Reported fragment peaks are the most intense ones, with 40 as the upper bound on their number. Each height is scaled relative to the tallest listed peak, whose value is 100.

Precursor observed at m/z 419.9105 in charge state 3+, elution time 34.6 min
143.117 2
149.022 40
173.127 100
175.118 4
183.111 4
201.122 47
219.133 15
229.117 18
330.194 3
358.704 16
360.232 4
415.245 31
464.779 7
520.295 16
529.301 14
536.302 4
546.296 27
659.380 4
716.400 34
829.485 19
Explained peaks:
| m/z | ion |
|---|---|
| 173.127 | a2 |
| 201.122 | b2 |
| 716.400 | y7 |
| 415.245 | y8++ |
| 546.296 | y5 |
| 829.485 | y8 |
| 229.117 | internal-VE |
| 358.704 | y7++ |
| 520.295 | y10-H2O++ |
| 529.301 | y10++ |
| 464.779 | y9++ |
| 175.118 | y1 |
| 360.232 | y3 |
| 183.111 | b2-H2O |
| 659.380 | y6 |
| 330.194 | y6++ |
Call: TVEVLGLGEKGR
Conf.: very high, 99%
Formula: C54H96N16O18
Calculated monoisotopic mass: 1256.7089 Da
Precursor mass error: +0.7 ppm
Explained intensity: 85%
Backbone bonds with an ion: 8 of 11
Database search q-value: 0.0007
Neutral mass: 1256.710 Da
Order not shown by the fragments: T1-V2, G8-E9, K10-G11

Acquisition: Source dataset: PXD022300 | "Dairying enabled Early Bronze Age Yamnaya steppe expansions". Sample details: organism: Homo sapiens; material: dental calculus (ancient). Digestion of the proteins employed trypsin. These spectra were measured on Q Exactive HF.